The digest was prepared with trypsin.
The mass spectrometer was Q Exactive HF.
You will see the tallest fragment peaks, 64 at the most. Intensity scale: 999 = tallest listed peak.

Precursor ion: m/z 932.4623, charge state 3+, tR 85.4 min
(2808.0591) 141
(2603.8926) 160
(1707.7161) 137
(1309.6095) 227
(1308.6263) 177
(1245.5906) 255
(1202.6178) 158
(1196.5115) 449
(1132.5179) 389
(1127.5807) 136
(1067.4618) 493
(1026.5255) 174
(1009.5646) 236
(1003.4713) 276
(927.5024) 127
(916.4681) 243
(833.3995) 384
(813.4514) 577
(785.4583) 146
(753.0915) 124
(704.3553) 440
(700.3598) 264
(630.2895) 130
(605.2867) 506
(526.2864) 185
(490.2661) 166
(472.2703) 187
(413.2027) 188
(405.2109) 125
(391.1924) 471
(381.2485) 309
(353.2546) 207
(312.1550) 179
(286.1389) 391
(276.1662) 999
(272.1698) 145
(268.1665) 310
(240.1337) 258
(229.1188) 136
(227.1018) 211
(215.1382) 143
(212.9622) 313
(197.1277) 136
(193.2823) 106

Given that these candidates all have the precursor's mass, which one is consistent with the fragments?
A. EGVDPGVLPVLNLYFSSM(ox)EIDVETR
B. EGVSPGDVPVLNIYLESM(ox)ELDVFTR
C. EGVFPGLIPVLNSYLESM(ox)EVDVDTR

C
In terms of matched b and y ions, the counts are 3 for A, 2 for B and 13 for C.

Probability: 99%
Peaks accounted for:
197.1277	internal PV
229.1188	internal EV
268.1665	internal PGL
276.1662	y2
286.1389	b3
381.2485	internal PGLI
391.1924	y3
490.2661	y4
605.2867	y5
700.3598	b7
704.3553	y6
785.4583	a8
813.4514	b8
833.3995	y7
1003.4713	y9-CH4SO
1009.5646	b10
1067.4618	y9
1196.5115	y10
1245.5906	y11-CH4SO
1309.6095	y11